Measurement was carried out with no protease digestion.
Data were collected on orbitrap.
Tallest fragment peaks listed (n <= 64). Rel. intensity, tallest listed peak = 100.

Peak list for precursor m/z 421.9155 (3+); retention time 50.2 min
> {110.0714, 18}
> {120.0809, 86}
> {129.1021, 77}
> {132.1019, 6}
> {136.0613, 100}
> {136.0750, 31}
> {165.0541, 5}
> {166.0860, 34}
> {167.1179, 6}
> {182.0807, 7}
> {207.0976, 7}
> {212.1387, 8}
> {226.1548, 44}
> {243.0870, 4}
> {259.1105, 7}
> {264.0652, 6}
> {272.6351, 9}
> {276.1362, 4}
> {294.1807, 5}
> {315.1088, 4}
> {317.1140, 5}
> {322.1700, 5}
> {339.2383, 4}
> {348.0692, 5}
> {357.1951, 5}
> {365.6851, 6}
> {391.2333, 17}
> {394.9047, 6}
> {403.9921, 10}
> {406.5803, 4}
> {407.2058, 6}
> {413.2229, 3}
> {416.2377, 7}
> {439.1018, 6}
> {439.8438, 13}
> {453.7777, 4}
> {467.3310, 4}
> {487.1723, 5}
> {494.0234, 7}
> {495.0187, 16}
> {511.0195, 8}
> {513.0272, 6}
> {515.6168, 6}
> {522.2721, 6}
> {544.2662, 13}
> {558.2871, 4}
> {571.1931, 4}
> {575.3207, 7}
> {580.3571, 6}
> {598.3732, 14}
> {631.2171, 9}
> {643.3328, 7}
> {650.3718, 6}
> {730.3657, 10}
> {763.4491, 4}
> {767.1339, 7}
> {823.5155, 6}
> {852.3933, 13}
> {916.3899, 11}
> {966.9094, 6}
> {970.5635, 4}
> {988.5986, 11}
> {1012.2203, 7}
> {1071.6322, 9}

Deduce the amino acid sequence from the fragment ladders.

The neutral mass calculated from the precursor m/z 421.9155 and charge 3+ is 1262.725 Da.

Reading from the C-terminal end, the y series starts at water plus a proton (19.018):
y1 166.0860: +147.0682 = F
y2 294.1807: +128.0947 = K
y3 391.2333: +97.0526 = P
y4 522.2721: +131.0388 = M
y5 650.3718: +128.0997 = K
y6 763.4491: +113.0773 = L/I
y8 988.5986: +225.1495 = tentatively K + P, order unknown
Interval from the last y ion to the full peptide (MH+): 275.13 = tentatively F + Q, or K + M(+15.99), order unknown

b series from the N-terminal end, starting value H+ (1.007):
b2 276.1362: +275.1289 = tentatively F + Q, or K + M(+15.99), order unknown
b(n) 970.5635: +694.4273 = a gap, left open
Gap from the last b ion to MH+ - H2O: 275.16 = tentatively F + K, order unknown

Together the steps give (275.1289 Da)(225.1495 Da)LKMPKF, with each open stretch written as its mass. L = Leu or Ile.

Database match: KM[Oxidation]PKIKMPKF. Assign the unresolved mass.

Gap 275.1289 -> KM[Oxidation] (275.130)
Gap 225.1495 -> PK (225.148)
Peptide mass: 1262.724 Da (calculated).

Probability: 99%
Marked peaks:
imm F 120.0809
y1+ 166.0860
b2-CH4SO+ 212.1387
b2-NH3+ 259.1105
b2+ 276.1362
y2+ 294.1807
int PKI 339.2383
int KMP 357.1951
y3+ 391.2333
prec-NH3+++ 416.2377
int PKIK 467.3310
y4+ 522.2721
int PKIKM 598.3732
y5+ 650.3718
y6+ 763.4491
b8+ 970.5635
y8+ 988.5986
y9-CH4SO+ 1071.6322